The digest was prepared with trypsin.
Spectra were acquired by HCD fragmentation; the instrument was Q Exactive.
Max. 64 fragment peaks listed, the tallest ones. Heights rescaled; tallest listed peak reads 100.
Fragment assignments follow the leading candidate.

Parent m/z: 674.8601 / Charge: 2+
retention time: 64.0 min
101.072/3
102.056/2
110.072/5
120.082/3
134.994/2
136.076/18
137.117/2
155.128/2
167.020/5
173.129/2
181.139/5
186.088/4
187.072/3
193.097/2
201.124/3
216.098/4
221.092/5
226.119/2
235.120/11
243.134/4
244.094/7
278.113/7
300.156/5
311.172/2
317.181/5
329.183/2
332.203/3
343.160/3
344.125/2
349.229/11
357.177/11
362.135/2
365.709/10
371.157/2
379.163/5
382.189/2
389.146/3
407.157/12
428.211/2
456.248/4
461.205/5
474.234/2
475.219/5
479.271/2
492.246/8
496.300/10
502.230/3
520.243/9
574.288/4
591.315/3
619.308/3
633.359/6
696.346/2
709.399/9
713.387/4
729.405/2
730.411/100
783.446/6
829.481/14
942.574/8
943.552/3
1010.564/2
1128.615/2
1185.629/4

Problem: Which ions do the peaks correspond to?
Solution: y6 = 730.411; immonium Y = 136.076; y7 = 829.481; b4 = 407.157; y3 = 349.229; internal GGEL = 357.177; internal PH = 235.120; y6 2+ = 365.709; y4 = 496.300; b5 = 520.243; y8 = 942.574; a5 = 492.246; internal GGE = 244.094; b3 = 278.113; y5 = 633.359; b2 = 221.092; immonium H = 110.072; internal GEL = 300.156; y1 = 181.139; a4 = 379.163; y6-NH3 = 713.387; internal EL = 243.134; a6 = 591.315; b6 = 619.308; b4-H2O = 389.146; b5-H2O = 502.230; y3-NH3 = 332.203; internal GE = 187.072; immonium F = 120.082; y10 = 1128.615; y4-NH3 = 479.271; internal PHF = 382.189; immonium E = 102.056; a2 = 193.097

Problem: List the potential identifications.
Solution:
- YGGELVPHFPAR(+6.02), 0.99

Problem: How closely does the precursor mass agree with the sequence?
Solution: The calculated m/z equals 674.8588; accordingly, the error equals +1.9 ppm.

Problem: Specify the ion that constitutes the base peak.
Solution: m/z 730.411 is labelled y6, which refers to the last 6 residues (PHFPAR), charge 1+.

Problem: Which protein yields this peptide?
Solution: Filamin-B (FLNB, O75369), residues 1208 to 1219.

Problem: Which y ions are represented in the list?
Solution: y1, y3, y4, y5, y6, y7, y8 and y10.